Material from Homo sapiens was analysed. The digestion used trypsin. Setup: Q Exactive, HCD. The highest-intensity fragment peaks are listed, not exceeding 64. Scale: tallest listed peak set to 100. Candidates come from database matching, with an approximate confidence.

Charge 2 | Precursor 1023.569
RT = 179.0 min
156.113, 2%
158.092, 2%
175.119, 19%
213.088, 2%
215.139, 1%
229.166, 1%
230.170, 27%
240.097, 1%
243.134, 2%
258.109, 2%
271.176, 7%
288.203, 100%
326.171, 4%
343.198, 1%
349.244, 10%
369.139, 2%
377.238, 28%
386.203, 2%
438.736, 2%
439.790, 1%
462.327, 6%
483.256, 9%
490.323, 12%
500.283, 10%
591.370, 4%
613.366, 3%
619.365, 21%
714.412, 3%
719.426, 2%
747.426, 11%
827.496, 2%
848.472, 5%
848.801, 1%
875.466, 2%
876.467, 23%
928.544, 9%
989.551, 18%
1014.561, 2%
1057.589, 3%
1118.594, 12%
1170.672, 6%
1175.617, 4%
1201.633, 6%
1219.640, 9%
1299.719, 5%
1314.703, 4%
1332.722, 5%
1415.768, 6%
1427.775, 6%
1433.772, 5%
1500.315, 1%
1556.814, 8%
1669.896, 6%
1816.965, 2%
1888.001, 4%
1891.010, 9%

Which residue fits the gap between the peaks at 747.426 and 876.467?
gap=129.041; residue=glutamate (E); residue mass=129.043

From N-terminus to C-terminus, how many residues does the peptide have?
15 amino acid residues.

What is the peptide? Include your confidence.
  [TMT6plex]-FLEQELETITIPDLR 0.99

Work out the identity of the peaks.
288.203: y_2, 377.238: b_1, 230.170: tag ion, 876.467: b_5, 619.365: b_3, 175.119: y_1, 989.551: b_6, 1118.594: b_7, 490.323: b_2, 747.426: b_4, 500.283: y_4, 349.244: a_1, 1219.640: b_8, 483.256: y_4-NH3, 928.544: y_8, 1556.814: y_13, 271.176: y_2-NH3, 1669.896: y_14, 462.327: a_2, 1415.768: b_10-H2O, 1201.633: b_8-H2O, 1427.775: y_12, 1170.672: y_10, 848.472: a_5, 1332.722: b_9, 1433.772: b_10, 1299.719: y_11, 591.370: a_3, 326.171: int. IPD, 1314.703: b_9-H2O, 714.412: y_6, 613.366: y_5, 1057.589: y_9, 158.092: y_1-NH3, 1014.561: parent-H2O 2+, 719.426: a_4, 386.203: y_3-NH3, 243.134: int. LE, 213.088: int. PD, 258.109: int. EQ, 827.496: y_7, 215.139: int. TI, 240.097: int. EQ-H2O

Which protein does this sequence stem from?
Phospholipid transfer protein (PLTP, P55058), residues 41 to 55.

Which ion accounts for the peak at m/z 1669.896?
The annotation at m/z 1669.896 is y_14, which stands for the last 14 residues (LEQELETITIPDLR), charge 1+.

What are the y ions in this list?
y1, y2, y4, y5, y6, y7, y8, y9, y10, y11, y12, y13 and y14.

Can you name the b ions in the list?
b1, b2, b3, b4, b5, b6, b7, b8, b9 and b10.